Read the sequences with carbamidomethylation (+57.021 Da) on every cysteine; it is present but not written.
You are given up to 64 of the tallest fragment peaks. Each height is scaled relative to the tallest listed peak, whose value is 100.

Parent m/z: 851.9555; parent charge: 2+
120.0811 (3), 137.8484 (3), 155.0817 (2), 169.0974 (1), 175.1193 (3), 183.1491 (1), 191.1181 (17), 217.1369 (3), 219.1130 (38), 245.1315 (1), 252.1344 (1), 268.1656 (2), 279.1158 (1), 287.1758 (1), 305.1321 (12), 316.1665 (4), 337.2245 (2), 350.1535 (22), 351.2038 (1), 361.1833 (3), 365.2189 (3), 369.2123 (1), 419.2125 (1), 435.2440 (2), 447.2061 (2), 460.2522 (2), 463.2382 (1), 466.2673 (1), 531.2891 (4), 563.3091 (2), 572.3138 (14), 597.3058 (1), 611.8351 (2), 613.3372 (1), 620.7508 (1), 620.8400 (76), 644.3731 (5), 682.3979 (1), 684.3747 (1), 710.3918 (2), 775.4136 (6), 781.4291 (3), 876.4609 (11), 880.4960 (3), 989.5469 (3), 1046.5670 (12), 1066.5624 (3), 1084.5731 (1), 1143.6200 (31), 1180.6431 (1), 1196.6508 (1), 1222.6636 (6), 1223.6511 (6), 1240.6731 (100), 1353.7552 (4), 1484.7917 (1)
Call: AFMLPPGLTMLAVGER
Chance of being right: 99%
Next best: none close
Elemental formula: C77H127N19O20S2
Monoisotopic mass: 1701.8946 Da
Intensity explained: 90%
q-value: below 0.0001
Neutral mass: 1701.896 Da
Residues whose order the peaks leave open: A1-F2, G14-E15
Annotated peaks: 1240.6731: y12 | 620.8400: y12^2 | 219.1130: b2 | 1143.6200: y11 | 350.1535: b3 | 191.1181: a2 | 572.3138: y11^2 | 1046.5670: y10 | 876.4609: y8 | 1222.6636: y12-18 | 1223.6511: y12-17 | 775.4136: y7 | 644.3731: y6 | 531.2891: y5 | 316.1665: int MLA | 1353.7552: y13 | 175.1193: y1 | 120.0811: F immonium | 989.5469: y9 | 217.1369: int ML-28 | 361.1833: y3 | 365.2189: int LPPG | 268.1656: int PGL | 155.0817: int PG | 460.2522: y4 | 611.8351: y12-18^2 | 563.3091: y11-18^2 | 435.2440: a4 | 245.1315: int ML | 1484.7917: y14 | 279.1158: int FM | 466.2673: int PPGLT | 463.2382: b4 | 597.3058: int PPGLTM | 369.2123: int PGLT | 252.1344: int PPG | 613.3372: int PGLTML

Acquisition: Organism: Moorella thermoacetica ATCC 39073. Sample details: strain: ATCC 39073. The proteins had been digested by trypsin. Measured on Orbitrap Fusion Lumos (HCD).